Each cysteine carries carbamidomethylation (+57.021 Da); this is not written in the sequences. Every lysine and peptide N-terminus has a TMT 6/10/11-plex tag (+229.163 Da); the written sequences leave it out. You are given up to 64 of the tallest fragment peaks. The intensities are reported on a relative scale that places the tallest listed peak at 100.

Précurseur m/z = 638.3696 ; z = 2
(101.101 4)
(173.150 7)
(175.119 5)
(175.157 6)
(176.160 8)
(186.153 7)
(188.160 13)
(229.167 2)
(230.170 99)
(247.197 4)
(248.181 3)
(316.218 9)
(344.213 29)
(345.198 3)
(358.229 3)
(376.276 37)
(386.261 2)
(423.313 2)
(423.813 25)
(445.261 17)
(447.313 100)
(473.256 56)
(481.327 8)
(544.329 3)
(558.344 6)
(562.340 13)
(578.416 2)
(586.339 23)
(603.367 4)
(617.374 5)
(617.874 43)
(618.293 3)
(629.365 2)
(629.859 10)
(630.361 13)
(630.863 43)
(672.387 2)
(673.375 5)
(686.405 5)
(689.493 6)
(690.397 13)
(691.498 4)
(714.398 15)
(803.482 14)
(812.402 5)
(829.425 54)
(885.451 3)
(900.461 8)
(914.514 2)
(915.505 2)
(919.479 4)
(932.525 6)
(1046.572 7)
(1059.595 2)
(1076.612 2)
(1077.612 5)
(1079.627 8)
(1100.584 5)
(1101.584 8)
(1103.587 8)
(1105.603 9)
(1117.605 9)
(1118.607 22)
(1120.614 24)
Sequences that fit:
1. NELQDAK [99%]
Calculated monoisotopic mass: 1274.7236 Da | Precursor error: +0.8 ppm | Bond coverage: 6 of 6 | Source protein: Talin-2 (Tln2, Q71LX4) | Position in protein: 1065-1071 | Observed mass: 1274.725 Da | Residues the ladder does not order: none
Ion assignments: 376.276 [y1] | 447.313 [y2] | 562.340 [y3] | 690.397 [y4] | 803.482 [y5] | 932.525 [y6] | 344.213 [b1] | 473.256 [b2] | 586.339 [b3] | 714.398 [b4] | 829.425 [b5] | 900.461 [b6] | 544.329 [y3-H2O] | 672.387 [y4-H2O] | 673.375 [y4-NH3] | 914.514 [y6-H2O] | 915.505 [y6-NH3] | 812.402 [b5-NH3] | 316.218 [a1] | 445.261 [a2] | 558.344 [a3] | 686.405 [a4] | 629.365 [prec-H2O^2] | 629.859 [prec-NH3^2] | 230.170 [intact tag] | 630.361 [prec-NH3^2 iso1]

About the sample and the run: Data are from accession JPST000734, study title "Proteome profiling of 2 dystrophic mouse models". The sample is from Mus musculus. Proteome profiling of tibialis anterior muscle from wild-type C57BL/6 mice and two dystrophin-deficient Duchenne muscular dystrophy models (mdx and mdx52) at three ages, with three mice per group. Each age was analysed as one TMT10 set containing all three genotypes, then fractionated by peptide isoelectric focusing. Experimental condition: strain: C57BL/6 background; material: tibialis anterior muscle; health: mixed: healthy and Duchenne muscular dystrophy models; time: 16 weeks of age; multiplexed genotypes: wild type, mdx, mdx52 (3 mice each); fraction: IEF fraction 37. Protease used: trypsin. Peptides were fragmented with HCD and the spectra were recorded on Q Exactive.